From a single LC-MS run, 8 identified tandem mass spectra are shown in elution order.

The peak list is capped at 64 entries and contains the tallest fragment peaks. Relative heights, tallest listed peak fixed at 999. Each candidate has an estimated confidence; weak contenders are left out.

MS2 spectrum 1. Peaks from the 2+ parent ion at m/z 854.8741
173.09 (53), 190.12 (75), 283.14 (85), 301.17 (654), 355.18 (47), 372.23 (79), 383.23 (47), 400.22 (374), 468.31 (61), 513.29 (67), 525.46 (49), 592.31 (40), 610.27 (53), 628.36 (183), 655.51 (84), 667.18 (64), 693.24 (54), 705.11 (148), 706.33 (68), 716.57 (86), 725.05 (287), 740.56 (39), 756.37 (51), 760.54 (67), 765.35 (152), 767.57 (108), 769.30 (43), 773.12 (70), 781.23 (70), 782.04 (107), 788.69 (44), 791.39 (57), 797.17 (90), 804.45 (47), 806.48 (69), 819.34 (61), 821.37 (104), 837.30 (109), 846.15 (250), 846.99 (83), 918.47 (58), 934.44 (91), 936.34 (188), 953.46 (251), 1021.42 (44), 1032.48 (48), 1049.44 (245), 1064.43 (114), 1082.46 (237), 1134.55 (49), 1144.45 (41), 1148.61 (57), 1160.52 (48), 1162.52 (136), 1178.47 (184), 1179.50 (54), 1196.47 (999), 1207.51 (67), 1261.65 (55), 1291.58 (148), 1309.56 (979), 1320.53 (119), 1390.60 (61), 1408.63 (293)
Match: DGQVINETSHHDDLE - very high, 99%
Elemental formula: C69H105N21O30; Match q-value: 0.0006
Peak annotations:
173.09 53 b2
190.12 75 n/a
283.14 85 b3-18
301.17 654 b3
355.18 47 n/a
372.23 79 a4
383.23 47 b4-17
400.22 374 b4
468.31 61 y8-18^2
513.29 67 b5
525.46 49 n/a
592.31 40 n/a
610.27 53 n/a
628.36 183 y5
655.51 84 y11^2
667.18 64 n/a
693.24 54 n/a
705.11 148 y12^2
706.33 68 n/a
716.57 86 n/a
725.05 287 b13^2
740.56 39 n/a
756.37 51 b7
760.54 67 n/a
765.35 152 y6
767.57 108 n/a
769.30 43 n/a
773.12 70 n/a
781.23 70 n/a
782.04 107 n/a
788.69 44 n/a
791.39 57 n/a
797.17 90 n/a
804.45 47 n/a
806.48 69 n/a
819.34 61 n/a
821.37 104 n/a
837.30 109 n/a
846.15 250 precursor-18^2
846.99 83 n/a
918.47 58 n/a
934.44 91 n/a
936.34 188 n/a
953.46 251 y8
1021.42 44 n/a
1032.48 48 n/a
1049.44 245 n/a
1064.43 114 y9-18 or b10-17
1082.46 237 y9
1134.55 49 n/a
1144.45 41 n/a
1148.61 57 n/a
1160.52 48 n/a
1162.52 136 n/a
1178.47 184 y10-18
1179.50 54 n/a
1196.47 999 y10
1207.51 67 n/a
1261.65 55 n/a
1291.58 148 y11-18
1309.56 979 y11
1320.53 119 n/a
1390.60 61 y12-18
1408.63 293 y12

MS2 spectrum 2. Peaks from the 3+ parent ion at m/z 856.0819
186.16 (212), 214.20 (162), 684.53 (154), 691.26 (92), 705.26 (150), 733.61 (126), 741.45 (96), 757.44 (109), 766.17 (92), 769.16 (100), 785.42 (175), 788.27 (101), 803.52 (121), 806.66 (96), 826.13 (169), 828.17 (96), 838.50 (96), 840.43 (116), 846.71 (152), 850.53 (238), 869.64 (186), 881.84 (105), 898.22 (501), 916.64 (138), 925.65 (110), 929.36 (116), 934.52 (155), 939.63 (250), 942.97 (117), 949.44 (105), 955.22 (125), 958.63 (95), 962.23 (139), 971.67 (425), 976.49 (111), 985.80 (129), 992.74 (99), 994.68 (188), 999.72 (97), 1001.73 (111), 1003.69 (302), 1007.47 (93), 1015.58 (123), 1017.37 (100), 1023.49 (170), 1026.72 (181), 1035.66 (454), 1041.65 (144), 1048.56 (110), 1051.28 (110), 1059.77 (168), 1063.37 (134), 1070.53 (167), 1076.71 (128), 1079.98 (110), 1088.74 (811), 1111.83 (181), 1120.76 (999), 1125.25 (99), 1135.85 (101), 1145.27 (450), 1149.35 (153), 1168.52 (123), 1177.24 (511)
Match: NVIGLQM(ox)GSNQGASQAGMTGYGRPR - high, 90%
Elemental formula: C104H172N36O36S2; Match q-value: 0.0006
Peak annotations:
186.16 212 a2
214.20 162 b2
684.53 154 n/a
691.26 92 n/a
705.26 150 y6 or y14^2
733.61 126 n/a
741.45 96 n/a
757.44 109 n/a
766.17 92 n/a
769.16 100 y15^2
785.42 175 n/a
788.27 101 n/a
803.52 121 n/a
806.66 96 b17-18^2 or y7
826.13 169 y16^2
828.17 96 n/a
838.50 96 n/a
840.43 116 n/a
846.71 152 n/a
850.53 238 n/a
869.64 186 y17^2
881.84 105 n/a
898.22 501 y18^2
916.64 138 b9
925.65 110 n/a
929.36 116 n/a
934.52 155 n/a
939.63 250 n/a
942.97 117 n/a
949.44 105 n/a
955.22 125 n/a
958.63 95 n/a
962.23 139 n/a
971.67 425 y19^2
976.49 111 y9-18
985.80 129 n/a
992.74 99 n/a
994.68 188 y9
999.72 97 n/a
1001.73 111 n/a
1003.69 302 n/a
1007.47 93 n/a
1015.58 123 n/a
1017.37 100 n/a
1023.49 170 n/a
1026.72 181 n/a
1035.66 454 y20^2
1041.65 144 b21^2
1048.56 110 y10-17
1051.28 110 n/a
1059.77 168 n/a
1063.37 134 n/a
1070.53 167 n/a
1076.71 128 n/a
1079.98 110 n/a
1088.74 811 n/a
1111.83 181 n/a
1120.76 999 y22^2
1125.25 99 n/a
1135.85 101 n/a
1145.27 450 n/a
1149.35 153 n/a
1168.52 123 n/a
1177.24 511 y23^2

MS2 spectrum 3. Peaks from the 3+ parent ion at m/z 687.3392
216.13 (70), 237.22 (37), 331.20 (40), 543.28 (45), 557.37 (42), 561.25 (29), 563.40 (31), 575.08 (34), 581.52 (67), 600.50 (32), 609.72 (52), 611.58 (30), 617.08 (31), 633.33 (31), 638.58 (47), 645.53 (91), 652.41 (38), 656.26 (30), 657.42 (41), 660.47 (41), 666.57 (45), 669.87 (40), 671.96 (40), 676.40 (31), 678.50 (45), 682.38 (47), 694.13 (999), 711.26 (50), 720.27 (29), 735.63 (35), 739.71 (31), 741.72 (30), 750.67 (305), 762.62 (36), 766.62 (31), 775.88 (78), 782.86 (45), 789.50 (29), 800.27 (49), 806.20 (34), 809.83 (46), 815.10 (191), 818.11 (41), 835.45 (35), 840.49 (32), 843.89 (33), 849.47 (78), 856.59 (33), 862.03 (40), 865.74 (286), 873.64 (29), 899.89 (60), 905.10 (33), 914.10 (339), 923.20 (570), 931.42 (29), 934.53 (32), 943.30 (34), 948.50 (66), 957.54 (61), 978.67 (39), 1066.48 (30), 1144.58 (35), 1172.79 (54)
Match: SQDTELPGAPENLTFRER - very high, 99%
Elemental formula: C87H138N26O32; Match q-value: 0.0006
Peak annotations:
216.13 70 b2
237.22 37 n/a
331.20 40 b3
543.28 45 n/a
557.37 42 n/a
561.25 29 b5
563.40 31 n/a
575.08 34 n/a
581.52 67 y9^2
600.50 32 n/a
609.72 52 n/a
611.58 30 n/a
617.08 31 n/a
633.33 31 n/a
638.58 47 n/a
645.53 91 y11^2
652.41 38 n/a
656.26 30 b6-18
657.42 41 n/a
660.47 41 n/a
666.57 45 n/a
669.87 40 n/a
671.96 40 n/a
676.40 31 n/a
678.50 45 n/a
682.38 47 n/a
694.13 999 y12^2
711.26 50 n/a
720.27 29 n/a
735.63 35 n/a
739.71 31 n/a
741.72 30 n/a
750.67 305 y13^2
762.62 36 n/a
766.62 31 n/a
775.88 78 n/a
782.86 45 n/a
789.50 29 n/a
800.27 49 n/a
806.20 34 n/a
809.83 46 n/a
815.10 191 y14^2
818.11 41 n/a
835.45 35 n/a
840.49 32 n/a
843.89 33 n/a
849.47 78 n/a
856.59 33 n/a
862.03 40 n/a
865.74 286 y15^2
873.64 29 n/a
899.89 60 n/a
905.10 33 n/a
914.10 339 y16-18^2
923.20 570 y16^2
931.42 29 n/a
934.53 32 n/a
943.30 34 n/a
948.50 66 n/a
957.54 61 n/a
978.67 39 n/a
1066.48 30 n/a
1144.58 35 n/a
1172.79 54 n/a

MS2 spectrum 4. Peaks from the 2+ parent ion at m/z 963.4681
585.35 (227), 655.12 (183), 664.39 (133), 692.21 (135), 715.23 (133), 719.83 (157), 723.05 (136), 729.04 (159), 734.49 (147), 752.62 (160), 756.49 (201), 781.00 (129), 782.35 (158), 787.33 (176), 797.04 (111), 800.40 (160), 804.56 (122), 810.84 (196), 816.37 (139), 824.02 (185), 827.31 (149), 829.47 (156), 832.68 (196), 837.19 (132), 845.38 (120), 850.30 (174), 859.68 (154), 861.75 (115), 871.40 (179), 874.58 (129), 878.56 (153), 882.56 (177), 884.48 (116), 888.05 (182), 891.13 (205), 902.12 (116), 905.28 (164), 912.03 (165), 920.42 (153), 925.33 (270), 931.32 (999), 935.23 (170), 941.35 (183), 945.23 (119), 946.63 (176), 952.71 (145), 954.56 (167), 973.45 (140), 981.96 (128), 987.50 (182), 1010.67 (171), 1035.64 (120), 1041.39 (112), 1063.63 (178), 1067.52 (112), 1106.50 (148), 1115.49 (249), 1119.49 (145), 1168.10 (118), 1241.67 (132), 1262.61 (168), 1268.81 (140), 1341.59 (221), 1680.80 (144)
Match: AGDEAGYFKAEMAPIEVK - high, 90%
Elemental formula: C86H132N20O28S; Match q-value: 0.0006
Peak annotations:
585.35 227 y5
655.12 183 n/a
664.39 133 b7
692.21 135 n/a
715.23 133 n/a
719.83 157 n/a
723.05 136 n/a
729.04 159 n/a
734.49 147 n/a
752.62 160 n/a
756.49 201 n/a
781.00 129 n/a
782.35 158 n/a
787.33 176 y7
797.04 111 n/a
800.40 160 n/a
804.56 122 n/a
810.84 196 n/a
816.37 139 n/a
824.02 185 n/a
827.31 149 n/a
829.47 156 n/a
832.68 196 n/a
837.19 132 n/a
845.38 120 n/a
850.30 174 n/a
859.68 154 n/a
861.75 115 n/a
871.40 179 n/a
874.58 129 n/a
878.56 153 n/a
882.56 177 n/a
884.48 116 n/a
888.05 182 n/a
891.13 205 n/a
902.12 116 n/a
905.28 164 n/a
912.03 165 n/a
920.42 153 n/a
925.33 270 n/a
931.32 999 n/a
935.23 170 n/a
941.35 183 n/a
945.23 119 n/a
946.63 176 n/a
952.71 145 n/a
954.56 167 precursor-18^2
973.45 140 n/a
981.96 128 n/a
987.50 182 y9
1010.67 171 n/a
1035.64 120 n/a
1041.39 112 n/a
1063.63 178 n/a
1067.52 112 n/a
1106.50 148 n/a
1115.49 249 y10
1119.49 145 n/a
1168.10 118 n/a
1241.67 132 n/a
1262.61 168 y11
1268.81 140 n/a
1341.59 221 b13
1680.80 144 b16

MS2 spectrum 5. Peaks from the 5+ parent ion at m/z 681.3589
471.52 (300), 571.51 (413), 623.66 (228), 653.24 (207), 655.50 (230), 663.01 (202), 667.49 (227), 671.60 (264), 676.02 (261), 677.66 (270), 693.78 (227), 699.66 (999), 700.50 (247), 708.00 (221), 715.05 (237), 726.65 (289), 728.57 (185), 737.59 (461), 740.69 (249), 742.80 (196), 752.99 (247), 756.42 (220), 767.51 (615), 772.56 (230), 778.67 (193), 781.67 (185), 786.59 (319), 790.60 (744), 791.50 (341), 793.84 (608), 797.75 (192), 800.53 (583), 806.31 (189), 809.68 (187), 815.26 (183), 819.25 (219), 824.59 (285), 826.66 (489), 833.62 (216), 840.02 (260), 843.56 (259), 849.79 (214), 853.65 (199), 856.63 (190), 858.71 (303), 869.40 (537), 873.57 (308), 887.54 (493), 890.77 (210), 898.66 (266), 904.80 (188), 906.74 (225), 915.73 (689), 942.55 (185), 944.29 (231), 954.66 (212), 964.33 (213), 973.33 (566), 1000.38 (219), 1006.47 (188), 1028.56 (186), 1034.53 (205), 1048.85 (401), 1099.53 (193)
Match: NVREATESFASDPITYRPVAVALDTKGPEIR - high, 90%
Elemental formula: C149H240N42O49; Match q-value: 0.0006
Peak annotations:
471.52 300 n/a
571.51 413 y5
623.66 228 n/a
653.24 207 n/a
655.50 230 n/a
663.01 202 n/a
667.49 227 n/a
671.60 264 b6
676.02 261 n/a
677.66 270 n/a
693.78 227 n/a
699.66 999 y6
700.50 247 y6 isotope
708.00 221 n/a
715.05 237 n/a
726.65 289 n/a
728.57 185 n/a
737.59 461 n/a
740.69 249 n/a
742.80 196 n/a
752.99 247 n/a
756.42 220 n/a
767.51 615 n/a
772.56 230 n/a
778.67 193 n/a
781.67 185 n/a
786.59 319 n/a
790.60 744 y22^3
791.50 341 n/a
793.84 608 n/a
797.75 192 n/a
800.53 583 y7 or b7
806.31 189 n/a
809.68 187 n/a
815.26 183 n/a
819.25 219 n/a
824.59 285 n/a
826.66 489 n/a
833.62 216 n/a
840.02 260 n/a
843.56 259 n/a
849.79 214 n/a
853.65 199 n/a
856.63 190 n/a
858.71 303 n/a
869.40 537 n/a
873.57 308 n/a
887.54 493 b8
890.77 210 n/a
898.66 266 y8-17
904.80 188 n/a
906.74 225 n/a
915.73 689 y8
942.55 185 n/a
944.29 231 n/a
954.66 212 n/a
964.33 213 n/a
973.33 566 n/a
1000.38 219 y18^2
1006.47 188 n/a
1028.56 186 y9
1034.53 205 b9
1048.85 401 y19^2
1099.53 193 n/a

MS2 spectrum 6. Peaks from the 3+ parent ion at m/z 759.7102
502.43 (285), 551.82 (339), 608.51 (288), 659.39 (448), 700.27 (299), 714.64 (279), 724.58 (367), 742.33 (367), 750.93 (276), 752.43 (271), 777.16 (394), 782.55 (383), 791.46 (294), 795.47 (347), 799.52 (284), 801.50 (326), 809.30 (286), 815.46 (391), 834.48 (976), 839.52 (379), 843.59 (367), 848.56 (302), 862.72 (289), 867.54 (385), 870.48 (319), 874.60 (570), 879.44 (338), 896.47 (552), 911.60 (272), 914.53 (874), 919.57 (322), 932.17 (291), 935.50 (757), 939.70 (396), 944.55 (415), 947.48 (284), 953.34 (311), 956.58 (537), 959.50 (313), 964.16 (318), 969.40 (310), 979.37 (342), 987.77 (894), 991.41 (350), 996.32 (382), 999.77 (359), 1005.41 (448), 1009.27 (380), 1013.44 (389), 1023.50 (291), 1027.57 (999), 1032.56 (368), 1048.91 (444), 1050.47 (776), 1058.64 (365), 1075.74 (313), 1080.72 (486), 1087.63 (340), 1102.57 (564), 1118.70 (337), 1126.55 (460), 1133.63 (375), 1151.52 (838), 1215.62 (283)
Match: SAQFEHTLLVTDTGC(cam)DILTR - very high, 99%
Elemental formula: C97H157N27O34S; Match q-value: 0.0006
Peak annotations:
502.43 285 y4
551.82 339 n/a
608.51 288 n/a
659.39 448 n/a
700.27 299 b6
714.64 279 n/a
724.58 367 n/a
742.33 367 n/a
750.93 276 b14^2
752.43 271 n/a
777.16 394 n/a
782.55 383 n/a
791.46 294 n/a
795.47 347 n/a
799.52 284 n/a
801.50 326 n/a
809.30 286 n/a
815.46 391 n/a
834.48 976 y7
839.52 379 n/a
843.59 367 n/a
848.56 302 n/a
862.72 289 n/a
867.54 385 n/a
870.48 319 n/a
874.60 570 n/a
879.44 338 n/a
896.47 552 n/a
911.60 272 n/a
914.53 874 b8
919.57 322 n/a
932.17 291 n/a
935.50 757 y8
939.70 396 n/a
944.55 415 n/a
947.48 284 n/a
953.34 311 n/a
956.58 537 n/a
959.50 313 n/a
964.16 318 n/a
969.40 310 n/a
979.37 342 n/a
987.77 894 n/a
991.41 350 n/a
996.32 382 y17^2
999.77 359 n/a
1005.41 448 n/a
1009.27 380 n/a
1013.44 389 n/a
1023.50 291 n/a
1027.57 999 b9
1032.56 368 n/a
1048.91 444 n/a
1050.47 776 y9
1058.64 365 n/a
1075.74 313 n/a
1080.72 486 n/a
1087.63 340 n/a
1102.57 564 n/a
1118.70 337 n/a
1126.55 460 b10
1133.63 375 n/a
1151.52 838 y10
1215.62 283 n/a

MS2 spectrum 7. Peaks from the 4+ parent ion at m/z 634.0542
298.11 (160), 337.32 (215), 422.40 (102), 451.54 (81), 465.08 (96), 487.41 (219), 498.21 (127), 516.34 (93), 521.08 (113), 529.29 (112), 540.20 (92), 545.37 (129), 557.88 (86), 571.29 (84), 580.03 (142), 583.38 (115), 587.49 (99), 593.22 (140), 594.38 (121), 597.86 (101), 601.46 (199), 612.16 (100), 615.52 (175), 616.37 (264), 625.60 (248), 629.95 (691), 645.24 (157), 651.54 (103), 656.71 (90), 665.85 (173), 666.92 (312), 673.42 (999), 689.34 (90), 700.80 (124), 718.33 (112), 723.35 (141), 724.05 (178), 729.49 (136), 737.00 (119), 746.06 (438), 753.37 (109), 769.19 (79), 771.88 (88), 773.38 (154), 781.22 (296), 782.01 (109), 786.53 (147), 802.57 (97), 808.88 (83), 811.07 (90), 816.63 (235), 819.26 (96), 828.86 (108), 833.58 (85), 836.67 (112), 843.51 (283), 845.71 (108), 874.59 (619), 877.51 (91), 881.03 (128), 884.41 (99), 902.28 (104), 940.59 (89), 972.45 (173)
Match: C(cam)HAFEKEWLEC(cam)AEGIGELRAK - very high, 99%
Elemental formula: C110H169N31O34S2; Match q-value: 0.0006
Peak annotations:
298.11 160 b2
337.32 215 n/a
422.40 102 n/a
451.54 81 n/a
465.08 96 n/a
487.41 219 y4
498.21 127 b4-18
516.34 93 n/a
521.08 113 n/a
529.29 112 n/a
540.20 92 n/a
545.37 129 n/a
557.88 86 n/a
571.29 84 n/a
580.03 142 n/a
583.38 115 n/a
587.49 99 n/a
593.22 140 n/a
594.38 121 n/a
597.86 101 n/a
601.46 199 b9^2
612.16 100 n/a
615.52 175 n/a
616.37 264 y5
625.60 248 n/a
629.95 691 precursor-18^4
645.24 157 b5
651.54 103 n/a
656.71 90 n/a
665.85 173 b10^2
666.92 312 y12^2
673.42 999 y6
689.34 90 n/a
700.80 124 n/a
718.33 112 n/a
723.35 141 y13^2
724.05 178 n/a
729.49 136 n/a
737.00 119 n/a
746.06 438 b11^2
753.37 109 n/a
769.19 79 n/a
771.88 88 n/a
773.38 154 b6
781.22 296 n/a
782.01 109 n/a
786.53 147 y7
802.57 97 n/a
808.88 83 n/a
811.07 90 n/a
816.63 235 y14^2
819.26 96 n/a
828.86 108 n/a
833.58 85 n/a
836.67 112 n/a
843.51 283 y8
845.71 108 n/a
874.59 619 b14^2
877.51 91 n/a
881.03 128 y15^2
884.41 99 b7-18
902.28 104 n/a
940.59 89 n/a
972.45 173 n/a

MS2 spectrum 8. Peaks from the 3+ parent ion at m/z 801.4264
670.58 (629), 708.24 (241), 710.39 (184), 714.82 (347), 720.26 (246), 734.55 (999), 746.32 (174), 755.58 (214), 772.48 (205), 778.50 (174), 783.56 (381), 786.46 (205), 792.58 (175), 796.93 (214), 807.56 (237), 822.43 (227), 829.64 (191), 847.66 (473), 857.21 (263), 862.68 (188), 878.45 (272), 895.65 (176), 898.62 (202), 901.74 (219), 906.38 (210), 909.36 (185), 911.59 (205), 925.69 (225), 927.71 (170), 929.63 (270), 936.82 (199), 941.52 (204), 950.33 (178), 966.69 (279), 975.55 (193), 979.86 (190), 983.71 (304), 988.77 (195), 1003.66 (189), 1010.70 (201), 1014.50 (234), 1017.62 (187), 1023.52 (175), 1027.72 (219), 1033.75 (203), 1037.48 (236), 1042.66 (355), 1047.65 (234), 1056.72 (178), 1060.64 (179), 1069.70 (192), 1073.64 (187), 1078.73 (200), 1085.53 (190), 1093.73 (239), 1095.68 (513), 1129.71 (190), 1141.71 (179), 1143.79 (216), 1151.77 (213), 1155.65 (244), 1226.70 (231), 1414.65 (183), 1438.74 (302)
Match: ALVILAKGAEEMETVIPTDVM(ox)R - high, 90%
Elemental formula: C104H180N26O34S2; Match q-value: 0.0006
Peak annotations:
670.58 629 n/a
708.24 241 n/a
710.39 184 n/a
714.82 347 n/a
720.26 246 n/a
734.55 999 y6
746.32 174 n/a
755.58 214 n/a
772.48 205 n/a
778.50 174 b15^2
783.56 381 y13^2
786.46 205 n/a
792.58 175 n/a
796.93 214 n/a
807.56 237 n/a
822.43 227 n/a
829.64 191 n/a
847.66 473 y15^2 or y7
857.21 263 n/a
862.68 188 n/a
878.45 272 n/a
895.65 176 n/a
898.62 202 n/a
901.74 219 n/a
906.38 210 n/a
909.36 185 n/a
911.59 205 y16^2
925.69 225 n/a
927.71 170 n/a
929.63 270 n/a
936.82 199 n/a
941.52 204 n/a
950.33 178 n/a
966.69 279 b10
975.55 193 n/a
979.86 190 n/a
983.71 304 n/a
988.77 195 n/a
1003.66 189 y18^2
1010.70 201 n/a
1014.50 234 n/a
1017.62 187 n/a
1023.52 175 n/a
1027.72 219 n/a
1033.75 203 n/a
1037.48 236 n/a
1042.66 355 n/a
1047.65 234 y9
1056.72 178 n/a
1060.64 179 n/a
1069.70 192 n/a
1073.64 187 n/a
1078.73 200 n/a
1085.53 190 n/a
1093.73 239 n/a
1095.68 513 b11
1129.71 190 n/a
1141.71 179 n/a
1143.79 216 n/a
1151.77 213 n/a
1155.65 244 n/a
1226.70 231 b12
1414.65 183 n/a
1438.74 302 n/a

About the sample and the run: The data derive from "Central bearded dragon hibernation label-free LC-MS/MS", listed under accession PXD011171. Derived from Pogona vitticeps. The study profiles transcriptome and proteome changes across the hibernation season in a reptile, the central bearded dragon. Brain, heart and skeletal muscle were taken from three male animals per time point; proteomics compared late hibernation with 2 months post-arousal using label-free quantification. Proteins were digested with trypsin. Tandem mass spectra were obtained on Orbitrap Fusion Lumos. The fragment scans are low resolution (about ±0.5 m/z).